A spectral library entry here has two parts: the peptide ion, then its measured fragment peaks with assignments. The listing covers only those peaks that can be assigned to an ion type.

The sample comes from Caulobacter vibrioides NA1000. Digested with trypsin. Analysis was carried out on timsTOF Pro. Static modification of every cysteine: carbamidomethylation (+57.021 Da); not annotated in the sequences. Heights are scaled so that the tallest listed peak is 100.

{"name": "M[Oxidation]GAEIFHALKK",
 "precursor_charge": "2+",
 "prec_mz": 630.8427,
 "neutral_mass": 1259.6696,
 "data": [[275.2063, 4.7, "y2"], [276.1017, 3.0, "b3"], [322.1873, 2.8, "int HAL"], [356.1711, 2.0, "int FHA"], [388.2905, 5.6, "y3"], [405.1440, 8.4, "b4"], [450.2848, 1.7, "int HALK"], [459.3285, 10.5, "y4"], [518.2219, 3.2, "b5"], [557.3195, 2.4, "y10 2+"], [557.7906, 3.3, "b10 2+"], [596.3903, 3.9, "y5"], [598.8419, 17.4, "precursor-CH4SO 2+"], [599.3462, 21.2, "precursor-CH4SO 2+ isotope"], [621.8367, 9.2, "precursor-H2O 2+"], [743.4623, 7.3, "y6"], [774.3595, 2.3, "a7"], [802.3657, 5.6, "b7"], [809.3939, 4.1, "b8-CH4SO"], [856.5376, 8.9, "y7"], [873.3950, 5.9, "b8"], [967.5755, 3.8, "y8-H2O"], [985.5837, 5.8, "y8"], [986.4756, 4.6, "b9"], [1056.6056, 2.2, "y9"], [1113.6398, 2.2, "y10"], [1114.5764, 2.4, "b10"], [1260.6785, 100.0, "precursor"]]}
Match probability: 0.99

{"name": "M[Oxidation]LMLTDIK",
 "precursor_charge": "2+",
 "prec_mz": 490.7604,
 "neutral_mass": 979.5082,
 "data": [[233.1306, 37.6, "a2"], [260.1936, 40.7, "y2"], [375.2241, 20.0, "y3"], [392.1653, 39.1, "b3"], [476.2719, 48.0, "y4"], [589.3577, 100.0, "y5"], [657.3299, 33.6, "b6-CH4SO"], [720.3978, 84.2, "y6"], [833.4814, 88.5, "y7"]]}
Match probability: 0.99

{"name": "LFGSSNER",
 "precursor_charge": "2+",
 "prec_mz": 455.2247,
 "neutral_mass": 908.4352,
 "data": [[233.1622, 4.1, "a2"], [287.1336, 1.2, "y2-NH3"], [389.6787, 1.7, "y7-H2O 2+"], [401.1766, 3.4, "y3-NH3"], [418.2058, 3.7, "y3"], [488.2078, 1.1, "y4-NH3"], [505.2365, 7.8, "y4"], [592.2675, 14.8, "y5"], [631.2739, 8.9, "y6-H2O"], [649.2898, 100.0, "y6"], [778.3447, 3.5, "y7-H2O"], [796.3586, 39.9, "y7"]]}
Match probability: 0.99